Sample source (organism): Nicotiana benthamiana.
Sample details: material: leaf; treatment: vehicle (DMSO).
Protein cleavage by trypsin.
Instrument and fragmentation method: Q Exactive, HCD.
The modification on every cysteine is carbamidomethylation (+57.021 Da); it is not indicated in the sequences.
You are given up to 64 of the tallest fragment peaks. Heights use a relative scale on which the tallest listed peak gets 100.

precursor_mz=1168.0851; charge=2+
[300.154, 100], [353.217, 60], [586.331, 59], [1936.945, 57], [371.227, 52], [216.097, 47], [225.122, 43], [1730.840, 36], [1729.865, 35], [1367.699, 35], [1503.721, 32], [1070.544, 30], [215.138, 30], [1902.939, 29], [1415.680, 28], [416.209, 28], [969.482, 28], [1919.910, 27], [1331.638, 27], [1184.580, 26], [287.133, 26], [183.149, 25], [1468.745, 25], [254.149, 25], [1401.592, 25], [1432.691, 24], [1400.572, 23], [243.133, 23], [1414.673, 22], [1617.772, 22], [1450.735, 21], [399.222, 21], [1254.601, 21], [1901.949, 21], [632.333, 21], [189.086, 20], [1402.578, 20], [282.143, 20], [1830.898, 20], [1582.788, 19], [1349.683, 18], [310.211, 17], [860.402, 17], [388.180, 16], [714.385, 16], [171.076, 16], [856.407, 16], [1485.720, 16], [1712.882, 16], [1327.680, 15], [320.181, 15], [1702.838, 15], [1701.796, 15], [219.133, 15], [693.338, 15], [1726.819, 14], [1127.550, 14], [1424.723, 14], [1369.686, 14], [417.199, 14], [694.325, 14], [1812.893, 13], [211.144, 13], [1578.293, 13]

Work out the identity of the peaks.
219.133 = y(2), 320.181 = y(3), 1726.819 = y(16), 1936.945 = y(18), 243.133 = b(2), 300.154 = b(3), 399.222 = b(4), 1367.699 = b(12), 1468.745 = b(13), 1582.788 = b(15), 1729.865 = b(16), 1830.898 = b(17), 1901.949 = b(18), 416.209 = y(4)-H2O, 417.199 = y(4)-NH3, 1919.910 = y(18)-NH3, 225.122 = b(2)-H2O, 282.143 = b(3)-H2O, 1349.683 = b(12)-H2O, 1450.735 = b(13)-H2O, 1812.893 = b(17)-H2O, 215.138 = a(2), 371.227 = a(4), 216.097 = internal TGG, 254.149 = internal GVP, 287.133 = internal TAN, 310.211 = internal VPI, 388.180 = internal TANT, 693.338 = internal PIVMHD, 1902.939 = b(18) M+1

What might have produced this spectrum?
* ELGVPIVMHDYLTGGFTANTSL, probability 0.99

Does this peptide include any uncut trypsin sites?
No missed sites.

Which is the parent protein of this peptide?
Ribulose bisphosphate carboxylase large chain (rbcL, Q3C1J4, Nicotiana sylvestris), residues 259 to 280.